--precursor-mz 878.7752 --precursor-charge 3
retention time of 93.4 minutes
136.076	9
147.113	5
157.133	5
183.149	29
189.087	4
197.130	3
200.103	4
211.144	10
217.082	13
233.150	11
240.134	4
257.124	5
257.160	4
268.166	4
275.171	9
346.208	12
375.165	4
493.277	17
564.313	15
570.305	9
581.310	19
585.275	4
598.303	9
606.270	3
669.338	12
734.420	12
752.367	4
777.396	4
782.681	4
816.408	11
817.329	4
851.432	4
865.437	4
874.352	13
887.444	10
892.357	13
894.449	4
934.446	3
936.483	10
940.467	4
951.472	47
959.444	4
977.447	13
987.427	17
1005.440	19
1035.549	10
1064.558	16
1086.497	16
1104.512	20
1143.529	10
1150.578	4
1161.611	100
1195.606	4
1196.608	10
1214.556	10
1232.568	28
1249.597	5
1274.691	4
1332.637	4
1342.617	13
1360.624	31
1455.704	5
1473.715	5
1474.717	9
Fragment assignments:
147.113	y1
275.171	y2
346.208	y3
493.277	y4
564.313	y5
734.420	y7
894.449	y8
951.472	y9
1064.558	y10
1161.611	y11
581.310	y11^2
1274.691	y12
217.082	b2
892.357	b9
1005.440	b10
1104.512	b11
1232.568	b13
1360.624	b14
1473.715	b15
257.160	y2-18
934.446	y9-17
817.329	b8-18
874.352	b9-18
987.427	b10-18
1086.497	b11-18
1143.529	b12-18
1214.556	b13-18
1342.617	b14-18
1455.704	b15-18
189.087	a2
977.447	a10
1332.637	a14
183.149	internal IP-28
200.103	internal AQ
211.144	internal IP
257.124	internal GAQ
268.166	internal PLG
598.303	internal PLGC[Carbamidomethyl]GL
136.076	immonium Y
Top candidate: ESGFYGGHGIVGAQIPLGC[Carbamidomethyl]GLAFAQK
Confidence: 0.99
Other contenders: none
PTMs: carbamidomethylation on C19
Neutral mass: 2633.304 Da
Order taken from the database: E1-S2, G3-G9, G12-A13, G20-L21

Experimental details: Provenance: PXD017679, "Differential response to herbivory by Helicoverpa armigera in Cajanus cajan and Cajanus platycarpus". Taxonomy: Cajanus cajan. Conditions of this sample: material: leaf. The proteins underwent trypsin digestion. These spectra were measured on Q Exactive HF.